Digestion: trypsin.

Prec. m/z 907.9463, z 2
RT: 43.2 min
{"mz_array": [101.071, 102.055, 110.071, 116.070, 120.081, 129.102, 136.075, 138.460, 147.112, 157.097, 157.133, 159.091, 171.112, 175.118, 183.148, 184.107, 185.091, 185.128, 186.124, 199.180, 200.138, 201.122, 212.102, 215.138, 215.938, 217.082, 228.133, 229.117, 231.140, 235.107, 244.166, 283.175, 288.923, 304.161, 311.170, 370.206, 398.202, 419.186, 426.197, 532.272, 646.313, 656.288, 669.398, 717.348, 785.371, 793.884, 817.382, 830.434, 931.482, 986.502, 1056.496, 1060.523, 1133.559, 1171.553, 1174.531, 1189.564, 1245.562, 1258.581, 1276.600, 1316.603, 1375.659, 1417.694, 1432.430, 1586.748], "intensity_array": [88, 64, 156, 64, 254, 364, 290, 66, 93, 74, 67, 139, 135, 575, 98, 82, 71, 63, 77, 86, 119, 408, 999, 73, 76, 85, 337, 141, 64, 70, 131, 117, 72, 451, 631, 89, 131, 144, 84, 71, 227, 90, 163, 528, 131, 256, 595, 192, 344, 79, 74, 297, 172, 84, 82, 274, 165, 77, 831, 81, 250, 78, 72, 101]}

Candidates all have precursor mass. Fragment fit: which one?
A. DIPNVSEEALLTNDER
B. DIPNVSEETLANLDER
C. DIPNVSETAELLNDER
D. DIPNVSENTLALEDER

B (DIPNVSEETLANLDER). Series b and y, matched ions: 11 for A, 15 for B, 12 for C and 10 for D.

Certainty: 99%
Assigned peaks: imm(E) at 102.055, LA-CO internal at 157.133, y1 at 175.118, PN-CO internal at 184.107, LA internal at 185.128, NL-CO internal at 200.138, a2 at 201.122, PN internal at 212.102, TL internal at 215.138, SE internal at 217.082, NL internal at 228.133, b2 at 229.117, y2 at 304.161, PNV internal at 311.170, PNVS internal at 398.202, y3 at 419.186, y4 at 532.272, y5 at 646.313, PNVSEE internal at 656.288, y6 at 717.348, y14-NH3++ at 785.371, y14++ at 793.884, y7 at 830.434, y8 at 931.482, y9 at 1060.523, y10-H2O at 1171.553, y10 at 1189.564, y11-H2O at 1258.581, y11 at 1276.600, y12 at 1375.659, y14 at 1586.748